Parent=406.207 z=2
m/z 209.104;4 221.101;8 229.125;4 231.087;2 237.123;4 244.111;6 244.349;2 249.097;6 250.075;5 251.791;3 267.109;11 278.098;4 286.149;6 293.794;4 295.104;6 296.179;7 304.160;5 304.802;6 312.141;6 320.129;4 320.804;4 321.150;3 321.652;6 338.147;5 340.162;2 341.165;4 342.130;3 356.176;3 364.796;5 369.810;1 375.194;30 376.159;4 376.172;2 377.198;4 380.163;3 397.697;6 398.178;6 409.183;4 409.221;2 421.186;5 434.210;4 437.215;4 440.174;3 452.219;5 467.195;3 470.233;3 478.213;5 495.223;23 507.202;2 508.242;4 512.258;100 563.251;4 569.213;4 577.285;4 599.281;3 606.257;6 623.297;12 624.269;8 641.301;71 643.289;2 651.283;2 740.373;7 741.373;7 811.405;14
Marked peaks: 304.160 [y2+] | 375.194 [y3+] | 512.258 [y4+] | 641.301 [y5+] | 321.150 [y5++] | 740.373 [y6+] | 437.215 [b4+] | 508.242 [b5+] | 286.149 [y2-H2O+] | 495.223 [y4-NH3+] | 623.297 [y5-H2O+] | 624.269 [y5-NH3+] | 409.221 [a4+] | 397.697 [parent-NH3++] | 811.405 [parent+] | 209.104 [internal HA] | 249.097 [internal EH-H2O] | 267.109 [internal EH] | 338.147 [internal EHA]
Call: AVEHAER (high, 98%)
Modifications: none; Molecular formula: C33H54N12O12; Calculated mass: 810.3984 Da; Explained intensity: 64%; Backbone bonds with an ion: 5 of 6; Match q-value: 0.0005; Source protein: DUF883 domain-containing protein (CCNA_03674, A0A0H3CC69); Specificity: one end was not made by the enzyme

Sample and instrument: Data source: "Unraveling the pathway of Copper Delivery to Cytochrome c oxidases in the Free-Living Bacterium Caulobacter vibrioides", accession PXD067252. Organism: Caulobacter vibrioides NA1000. Sample details: strain: NA1000; material: whole cells. Peptides were generated by digestion with trypsin. Mass spectrometer used: timsTOF Pro.